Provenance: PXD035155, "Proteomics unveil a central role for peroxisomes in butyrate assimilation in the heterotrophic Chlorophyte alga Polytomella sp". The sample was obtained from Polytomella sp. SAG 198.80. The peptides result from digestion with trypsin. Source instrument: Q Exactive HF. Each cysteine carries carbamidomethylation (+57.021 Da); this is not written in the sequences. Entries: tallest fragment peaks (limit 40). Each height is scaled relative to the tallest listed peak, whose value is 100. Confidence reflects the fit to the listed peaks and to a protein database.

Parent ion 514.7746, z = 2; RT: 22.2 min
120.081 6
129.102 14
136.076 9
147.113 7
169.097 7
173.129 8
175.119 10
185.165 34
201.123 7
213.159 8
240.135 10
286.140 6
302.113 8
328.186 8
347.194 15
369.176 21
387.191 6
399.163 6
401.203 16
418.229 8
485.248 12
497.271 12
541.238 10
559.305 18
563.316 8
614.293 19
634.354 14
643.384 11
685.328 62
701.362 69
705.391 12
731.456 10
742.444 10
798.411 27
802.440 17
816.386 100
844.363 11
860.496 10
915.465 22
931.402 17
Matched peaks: {"y1 +K": 147.11, "y3 +AE": 347.19, "y4 +A": 418.23, "y6 +WP": 701.36, "y7 +D": 816.39, "y8 +V": 915.47, "b2 +LV": 213.16, "b3 +D": 328.19, "y1-18": 129.10, "y4-17": 401.20, "y5-18": 497.27, "a2": 185.17, "int. PA": 169.10, "int. PAA": 240.14, "int. DW": 302.11, "int. PAAE": 369.18, "int. DWP": 399.16}
Ranked matches:
1. LVDWPAAEK | 0.99
Mods: none
Elemental formula: C48H73N11O14
Monoisotopic mass: 1027.5338 Da
Precursor mass error: +0.8 ppm
Matched intensity: 53%
Bonds covered: 6 of 8
Protein: superoxide dismutase (PPAR00522_LOCUS19972, A0A7S0VK88)
Residues: 260-268
Measured neutral mass: 1027.535 Da
Stretches of unproven order: W4-P5, A7-E8